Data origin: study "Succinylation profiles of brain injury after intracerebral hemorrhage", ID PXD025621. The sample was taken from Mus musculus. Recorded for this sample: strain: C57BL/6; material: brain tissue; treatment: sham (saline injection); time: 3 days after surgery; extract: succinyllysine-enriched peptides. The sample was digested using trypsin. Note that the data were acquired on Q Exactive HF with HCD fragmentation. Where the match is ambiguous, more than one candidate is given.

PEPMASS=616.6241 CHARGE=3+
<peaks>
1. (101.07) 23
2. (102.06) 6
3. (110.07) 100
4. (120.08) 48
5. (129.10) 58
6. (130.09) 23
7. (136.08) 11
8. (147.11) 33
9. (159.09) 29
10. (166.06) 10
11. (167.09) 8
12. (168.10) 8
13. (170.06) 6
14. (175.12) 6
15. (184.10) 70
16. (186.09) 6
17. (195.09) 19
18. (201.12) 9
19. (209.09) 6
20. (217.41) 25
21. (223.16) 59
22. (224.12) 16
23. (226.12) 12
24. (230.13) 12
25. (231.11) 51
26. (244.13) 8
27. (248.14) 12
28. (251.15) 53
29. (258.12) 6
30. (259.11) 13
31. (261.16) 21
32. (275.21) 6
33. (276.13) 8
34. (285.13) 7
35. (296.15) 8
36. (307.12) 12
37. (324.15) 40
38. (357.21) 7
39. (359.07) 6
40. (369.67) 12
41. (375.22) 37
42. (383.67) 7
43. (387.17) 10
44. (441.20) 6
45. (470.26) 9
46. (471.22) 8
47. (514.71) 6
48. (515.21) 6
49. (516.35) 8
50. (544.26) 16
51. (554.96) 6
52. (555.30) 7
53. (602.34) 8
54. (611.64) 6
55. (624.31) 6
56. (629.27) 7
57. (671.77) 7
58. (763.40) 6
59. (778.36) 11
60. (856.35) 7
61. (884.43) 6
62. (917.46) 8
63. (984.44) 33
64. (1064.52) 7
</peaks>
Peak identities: a1 = 101.07, imm E = 102.06, imm H = 110.07, imm F = 120.08, y1-H2O = 129.10, y1-NH3 = 130.09, y1 = 147.11, a2 = 248.14, b2-H2O = 258.12, b2-NH3 = 259.11, b2 = 276.13, y2-H2O = 357.21, y2 = 375.22, b7-H2O 2+ = 383.67, b3-NH3 = 387.17, b9-H2O 2+ = 514.71, b9-NH3 2+ = 515.21, b6-H2O = 629.27, b12-H2O 2+ = 671.77, y13-NH3 2+ = 778.36, y7 = 917.46, y8 = 1064.52
Best match: QFQDAGHFDAENIK(succ)K - 90%
PTMs: succinylation on K14; Formula: C81H118N22O28; Mass error: +1.0 ppm